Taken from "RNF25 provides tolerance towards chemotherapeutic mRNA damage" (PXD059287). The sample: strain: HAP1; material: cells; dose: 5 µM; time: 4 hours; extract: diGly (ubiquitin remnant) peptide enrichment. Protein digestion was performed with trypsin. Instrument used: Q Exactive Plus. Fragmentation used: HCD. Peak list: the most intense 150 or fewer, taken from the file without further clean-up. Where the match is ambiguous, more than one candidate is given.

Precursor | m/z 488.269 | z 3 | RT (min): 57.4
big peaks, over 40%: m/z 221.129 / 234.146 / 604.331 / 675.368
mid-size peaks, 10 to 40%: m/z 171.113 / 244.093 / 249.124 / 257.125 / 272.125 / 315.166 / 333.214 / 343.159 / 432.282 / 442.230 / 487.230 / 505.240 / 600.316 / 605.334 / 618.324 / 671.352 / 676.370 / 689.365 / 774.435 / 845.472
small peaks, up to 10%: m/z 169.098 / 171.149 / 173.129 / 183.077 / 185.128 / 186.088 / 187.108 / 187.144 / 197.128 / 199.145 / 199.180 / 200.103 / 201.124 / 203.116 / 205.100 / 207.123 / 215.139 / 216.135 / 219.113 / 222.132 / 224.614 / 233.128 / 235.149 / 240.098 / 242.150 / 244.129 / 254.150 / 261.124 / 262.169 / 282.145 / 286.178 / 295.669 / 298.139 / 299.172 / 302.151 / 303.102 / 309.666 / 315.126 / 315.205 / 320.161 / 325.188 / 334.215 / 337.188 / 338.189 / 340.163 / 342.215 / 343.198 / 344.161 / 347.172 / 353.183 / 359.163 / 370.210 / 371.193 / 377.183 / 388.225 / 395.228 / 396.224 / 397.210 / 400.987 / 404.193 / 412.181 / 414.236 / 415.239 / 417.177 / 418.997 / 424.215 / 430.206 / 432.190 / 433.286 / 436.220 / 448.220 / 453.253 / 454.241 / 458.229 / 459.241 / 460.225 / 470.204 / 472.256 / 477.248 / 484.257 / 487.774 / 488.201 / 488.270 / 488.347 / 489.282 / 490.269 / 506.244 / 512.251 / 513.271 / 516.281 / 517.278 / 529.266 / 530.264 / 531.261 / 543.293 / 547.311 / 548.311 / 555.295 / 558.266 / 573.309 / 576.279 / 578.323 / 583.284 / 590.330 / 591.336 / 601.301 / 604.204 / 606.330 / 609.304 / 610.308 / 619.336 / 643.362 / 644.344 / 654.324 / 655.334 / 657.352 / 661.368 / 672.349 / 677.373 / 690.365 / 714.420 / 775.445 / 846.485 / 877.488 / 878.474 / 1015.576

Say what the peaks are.
234.146: y2 +SK, 333.214: y3 +V, 432.282: y4 +V, 547.311: y5 +D, 604.331: y6 +G, 675.368: y7 +A, 774.435: y8 +V, 845.472: y9 +A, 1015.576: y11 +GL, 249.124: b2 +TF, 320.161: b3 +A, 448.220: b4 +Q, 505.240: b5 +G, 618.324: b6 +L, 689.365: b7 +A, 216.135: y2-H2O, 315.205: y3-H2O, 657.352: y7-H2O, 414.236: y9-H2O(2+), 302.151: b3-H2O, 430.206: b4-H2O, 600.316: b6-H2O, 601.301: b6-NH3, 671.352: b7-H2O, 221.129: a2, 477.248: a5, 590.330: a6, 661.368: a7, 488.270: p(3+), 169.098: internal VS-H2O, 171.113: internal GL, 171.149: internal VV-CO, 185.128: internal LA, 186.088: internal QG, 187.108: internal VS, 199.145: internal VV, 200.103: internal AQ, 219.113: internal FA, 242.150: internal GLA, 244.093: internal AGD, 257.125: internal AQG, 272.125: internal GDV, 286.178: internal VVS, 299.172: internal QGL, 343.159: internal VAGD, 347.172: internal FAQ, 370.210: internal AQGL, 371.193: internal GDVV, 404.193: internal FAQG, 222.132: a2+i, 235.149: y2+i, 334.215: y3+i, 344.161: internal VAGD+i, 433.286: y4+i, 506.244: b5+i, 548.311: y5+i, 591.336: a6+i, 605.334: y6+i, 676.370: y7+i, 677.373: y7+2i, 690.365: b7+i, 775.445: y8+i

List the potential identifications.
TFAQGLAVAGDVVSK (prob. 99%)

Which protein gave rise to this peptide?
Glypican-4 (GPC4, O75487), residues 220 to 234.